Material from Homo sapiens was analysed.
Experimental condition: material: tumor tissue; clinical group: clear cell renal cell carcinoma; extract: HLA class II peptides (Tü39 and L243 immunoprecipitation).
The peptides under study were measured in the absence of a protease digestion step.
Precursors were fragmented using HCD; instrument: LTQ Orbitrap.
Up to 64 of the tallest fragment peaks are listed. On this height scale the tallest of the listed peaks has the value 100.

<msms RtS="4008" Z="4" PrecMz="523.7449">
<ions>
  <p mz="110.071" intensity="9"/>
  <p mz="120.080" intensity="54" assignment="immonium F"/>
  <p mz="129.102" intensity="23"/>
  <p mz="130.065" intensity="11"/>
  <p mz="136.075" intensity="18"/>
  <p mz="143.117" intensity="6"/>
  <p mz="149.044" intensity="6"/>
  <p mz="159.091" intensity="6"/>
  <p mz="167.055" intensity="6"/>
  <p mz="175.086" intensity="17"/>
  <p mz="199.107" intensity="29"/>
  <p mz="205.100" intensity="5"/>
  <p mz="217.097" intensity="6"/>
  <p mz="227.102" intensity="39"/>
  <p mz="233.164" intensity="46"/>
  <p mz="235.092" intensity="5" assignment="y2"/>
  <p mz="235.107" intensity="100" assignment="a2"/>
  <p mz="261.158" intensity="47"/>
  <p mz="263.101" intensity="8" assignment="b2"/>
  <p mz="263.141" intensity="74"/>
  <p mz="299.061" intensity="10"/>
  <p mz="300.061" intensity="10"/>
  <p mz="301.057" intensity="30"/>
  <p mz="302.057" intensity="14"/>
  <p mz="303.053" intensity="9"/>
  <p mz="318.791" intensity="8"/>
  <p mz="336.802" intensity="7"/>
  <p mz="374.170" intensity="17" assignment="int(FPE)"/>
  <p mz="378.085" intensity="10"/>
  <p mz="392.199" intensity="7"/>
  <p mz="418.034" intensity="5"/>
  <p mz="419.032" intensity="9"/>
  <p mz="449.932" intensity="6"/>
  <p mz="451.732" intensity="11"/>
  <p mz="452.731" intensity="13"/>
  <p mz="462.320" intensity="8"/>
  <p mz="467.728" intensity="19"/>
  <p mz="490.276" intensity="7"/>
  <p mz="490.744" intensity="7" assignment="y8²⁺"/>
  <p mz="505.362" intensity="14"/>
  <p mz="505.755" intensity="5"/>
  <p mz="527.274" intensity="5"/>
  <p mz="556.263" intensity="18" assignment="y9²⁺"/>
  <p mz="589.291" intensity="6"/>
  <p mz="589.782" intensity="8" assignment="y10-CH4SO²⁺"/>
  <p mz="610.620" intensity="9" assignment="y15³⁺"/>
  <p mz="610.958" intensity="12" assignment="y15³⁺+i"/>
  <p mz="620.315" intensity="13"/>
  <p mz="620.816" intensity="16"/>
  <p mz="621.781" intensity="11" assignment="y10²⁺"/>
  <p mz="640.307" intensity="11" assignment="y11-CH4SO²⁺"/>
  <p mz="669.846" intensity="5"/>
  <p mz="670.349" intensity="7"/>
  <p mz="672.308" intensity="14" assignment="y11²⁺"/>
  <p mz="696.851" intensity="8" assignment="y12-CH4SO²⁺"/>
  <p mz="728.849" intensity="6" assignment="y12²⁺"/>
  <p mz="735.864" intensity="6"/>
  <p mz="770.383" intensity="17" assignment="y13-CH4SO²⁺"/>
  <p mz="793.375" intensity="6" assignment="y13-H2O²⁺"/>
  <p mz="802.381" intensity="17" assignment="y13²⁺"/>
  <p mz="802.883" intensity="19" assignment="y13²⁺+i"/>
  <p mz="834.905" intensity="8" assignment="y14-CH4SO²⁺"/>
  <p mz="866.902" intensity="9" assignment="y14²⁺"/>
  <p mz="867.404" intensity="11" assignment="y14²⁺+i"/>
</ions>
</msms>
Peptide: DFPEFLTMMARKM[Oxidation]KDTD
Certainty: strong
Lower-ranked matches: DFPEFLTMM[Oxidation]ARKMKDTD (very weak)
Mass error: +1.4 ppm
Matched intensity: 38%
Bond coverage: 9 of 16
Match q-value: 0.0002
Organism: Homo sapiens
Neutral mass: 2090.950 Da
Stretches of unproven order: D1-F2, A10-D15, T16-D17